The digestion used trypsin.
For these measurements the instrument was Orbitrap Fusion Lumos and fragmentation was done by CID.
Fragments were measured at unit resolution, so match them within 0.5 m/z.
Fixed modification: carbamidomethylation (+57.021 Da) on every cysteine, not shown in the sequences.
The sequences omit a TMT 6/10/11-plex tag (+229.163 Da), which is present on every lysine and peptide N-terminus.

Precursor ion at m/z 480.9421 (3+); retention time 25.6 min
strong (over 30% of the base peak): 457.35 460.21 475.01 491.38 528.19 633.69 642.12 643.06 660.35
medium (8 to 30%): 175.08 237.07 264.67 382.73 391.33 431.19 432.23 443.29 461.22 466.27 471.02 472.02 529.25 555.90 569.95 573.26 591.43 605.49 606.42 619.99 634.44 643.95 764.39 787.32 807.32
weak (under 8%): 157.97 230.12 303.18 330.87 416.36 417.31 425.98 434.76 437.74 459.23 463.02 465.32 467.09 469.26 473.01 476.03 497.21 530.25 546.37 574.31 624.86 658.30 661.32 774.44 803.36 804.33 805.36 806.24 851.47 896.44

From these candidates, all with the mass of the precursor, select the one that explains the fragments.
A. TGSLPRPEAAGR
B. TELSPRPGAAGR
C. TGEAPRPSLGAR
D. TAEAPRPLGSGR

It is B, TELSPRPGAAGR.

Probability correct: 0.99
Annotation:
m/z 175.08: y1
m/z 264.67: y6²⁺
m/z 391.33: y8²⁺
m/z 431.19: y5
m/z 434.76: y9²⁺
m/z 457.35: b6²⁺
m/z 460.21: b2
m/z 461.22: b2 isotope
m/z 475.01: prec-H2O³⁺
m/z 491.38: y10²⁺
m/z 528.19: y6
m/z 529.25: y6 isotope
m/z 555.90: y11²⁺
m/z 569.95: b9²⁺
m/z 573.26: b3
m/z 574.31: b3 isotope
m/z 605.49: b10²⁺
m/z 633.69: b11²⁺
m/z 660.35: b4
m/z 661.32: b4 isotope
m/z 764.39: y8-NH3
m/z 896.44: b6-NH3